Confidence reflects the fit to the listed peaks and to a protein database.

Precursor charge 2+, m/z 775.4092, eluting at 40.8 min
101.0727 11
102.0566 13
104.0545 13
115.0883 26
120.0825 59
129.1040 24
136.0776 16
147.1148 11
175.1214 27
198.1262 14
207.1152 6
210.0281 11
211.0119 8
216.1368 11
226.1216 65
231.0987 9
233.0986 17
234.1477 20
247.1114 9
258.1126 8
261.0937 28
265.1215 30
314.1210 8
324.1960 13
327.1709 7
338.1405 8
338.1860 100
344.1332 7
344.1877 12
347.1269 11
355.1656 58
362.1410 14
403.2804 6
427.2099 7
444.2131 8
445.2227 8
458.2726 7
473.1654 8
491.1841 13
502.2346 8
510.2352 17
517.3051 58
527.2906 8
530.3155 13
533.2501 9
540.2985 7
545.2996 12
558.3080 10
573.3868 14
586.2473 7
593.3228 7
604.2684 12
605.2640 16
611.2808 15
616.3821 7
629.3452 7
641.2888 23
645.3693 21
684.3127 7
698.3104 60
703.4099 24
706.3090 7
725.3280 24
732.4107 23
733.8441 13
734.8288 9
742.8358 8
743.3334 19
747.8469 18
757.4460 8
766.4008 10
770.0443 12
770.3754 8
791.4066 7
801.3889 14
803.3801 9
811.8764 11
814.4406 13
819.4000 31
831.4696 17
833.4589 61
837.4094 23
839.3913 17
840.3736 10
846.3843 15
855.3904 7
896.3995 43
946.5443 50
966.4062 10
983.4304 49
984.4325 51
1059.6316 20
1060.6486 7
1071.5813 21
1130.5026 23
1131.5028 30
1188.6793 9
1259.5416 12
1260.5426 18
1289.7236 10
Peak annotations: {"y1 +R": 175.1214, "y5": 645.3693, "y6 +S": 732.4107, "y7 +T": 833.4589, "y8 +L": 946.5443, "y9 +L": 1059.6316, "y9++": 530.3155, "y10 +E": 1188.6793, "y11 +T": 1289.7236, "b2 +ME": 261.0937, "b3 +T": 362.1410, "b4 +E": 491.1841, "b5 +L": 604.2684, "b3-H2O": 344.1332, "a2": 233.0986, "precursor-H2O++": 766.4008, "imm(E)": 102.0566, "imm(M)": 104.0545}
Possible sequences:
1) METELLTSNDIKR 99%
Modifications: none
Chemical formula: C64H112N18O24S
Monoisotopic mass: 1548.7818 Da
Error: +14.2 ppm
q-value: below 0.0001
Order not fixed by the main ion series: M1-E2, N9-K12

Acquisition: Conditions of this sample: material: bacterial cells; medium: meat simulation medium; time: exponential growth phase. The peptides come from proteins digested with trypsin. The fragmentation method was HCD, and the measurements were made on Q Exactive HF-X.